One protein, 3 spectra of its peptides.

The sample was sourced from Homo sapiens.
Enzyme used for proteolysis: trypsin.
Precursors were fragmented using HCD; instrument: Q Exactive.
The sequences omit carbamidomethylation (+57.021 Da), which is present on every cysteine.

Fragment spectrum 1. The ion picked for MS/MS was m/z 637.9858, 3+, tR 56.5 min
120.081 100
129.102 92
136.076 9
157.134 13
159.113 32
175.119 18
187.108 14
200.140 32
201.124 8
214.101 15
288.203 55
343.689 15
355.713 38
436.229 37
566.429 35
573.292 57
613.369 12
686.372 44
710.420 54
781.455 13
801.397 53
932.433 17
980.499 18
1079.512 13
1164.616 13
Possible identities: {"KLSVEEFFMDLHNFR": 0.99}
Fragment matches: 120.081: imm(F), 159.113: int(SV-CO), 175.119: y1, 187.108: int(SV), 201.124: int(LS), 343.689: b6^2+, 436.229: y3, 573.292: y4, 686.372: b6, 801.397: y6, 932.433: y7, 980.499: b8, 1079.512: y8

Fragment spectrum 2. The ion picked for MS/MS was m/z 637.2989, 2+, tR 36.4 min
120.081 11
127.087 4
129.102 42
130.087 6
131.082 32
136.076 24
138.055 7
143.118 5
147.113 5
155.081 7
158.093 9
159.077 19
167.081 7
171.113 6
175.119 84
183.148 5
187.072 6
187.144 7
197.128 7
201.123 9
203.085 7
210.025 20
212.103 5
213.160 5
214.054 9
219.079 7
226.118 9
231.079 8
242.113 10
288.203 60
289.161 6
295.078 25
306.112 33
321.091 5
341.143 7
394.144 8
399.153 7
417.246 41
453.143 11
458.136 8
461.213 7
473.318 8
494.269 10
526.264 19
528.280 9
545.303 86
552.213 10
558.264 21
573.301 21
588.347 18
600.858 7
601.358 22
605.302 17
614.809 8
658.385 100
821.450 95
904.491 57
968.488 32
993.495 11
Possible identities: {"SAM[Oxidation]M[Oxidation]YIQELR": 0.99}
Fragment matches: 131.082: a2, 136.076: imm(Y), 158.093: y1-NH3, 159.077: b2, 175.119: y1, 219.079: int(AM[Oxidation]), 242.113: b3-CH4SO, 288.203: y2, 295.078: int(M[Oxidation]M[Oxidation]), 306.112: b3, 417.246: y3, 453.143: b4, 526.264: y8-CH4SO^2+, 528.280: y4-NH3, 545.303: y4, 552.213: b5-CH4SO, 558.264: y8^2+, 605.302: precursor-CH4SO^2+, 658.385: y5, 821.450: y6, 904.491: y7-CH4SO, 968.488: y7

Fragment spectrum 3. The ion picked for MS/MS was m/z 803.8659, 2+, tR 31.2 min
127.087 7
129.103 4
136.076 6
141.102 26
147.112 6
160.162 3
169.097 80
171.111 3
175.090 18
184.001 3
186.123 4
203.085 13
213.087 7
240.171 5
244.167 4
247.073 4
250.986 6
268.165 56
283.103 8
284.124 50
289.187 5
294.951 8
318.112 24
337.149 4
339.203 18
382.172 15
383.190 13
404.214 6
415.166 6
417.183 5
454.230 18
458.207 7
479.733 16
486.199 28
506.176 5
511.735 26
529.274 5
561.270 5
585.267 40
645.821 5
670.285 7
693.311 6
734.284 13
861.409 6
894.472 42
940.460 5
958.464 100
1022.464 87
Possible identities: {"AMDPAVPNM[Oxidation]M[Oxidation]IDAAK": 0.99}
Fragment matches: 129.103: y1-H2O, 147.112: y1, 175.090: a2, 203.085: b2, 268.165: int(PAV), 284.124: int(DPA), 289.187: y3, 318.112: b3, 383.190: int(DPAV), 404.214: y4, 415.166: b4, 458.207: a5, 479.733: y9-CH4SO^2+, 486.199: b5, 506.176: int(PNM[Oxidation]M[Oxidation]), 511.735: y9^2+, 529.274: y10-CH4SO^2+, 561.270: y10^2+, 585.267: b6, 734.284: int(PNM[Oxidation]M[Oxidation]ID), 861.409: y8-CH4SO, 958.464: y9-CH4SO, 1022.464: y9

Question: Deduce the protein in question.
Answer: Protein diaphanous homolog 1 (DIAPH1, O60610).

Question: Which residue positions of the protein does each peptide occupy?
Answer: SAMMYIQELR (144-153), AMDPAVPNMMIDAAK (247-261), KLSVEEFFMDLHNFR (1128-1142).

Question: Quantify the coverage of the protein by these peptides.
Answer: 40 out of 1272 residues (3%).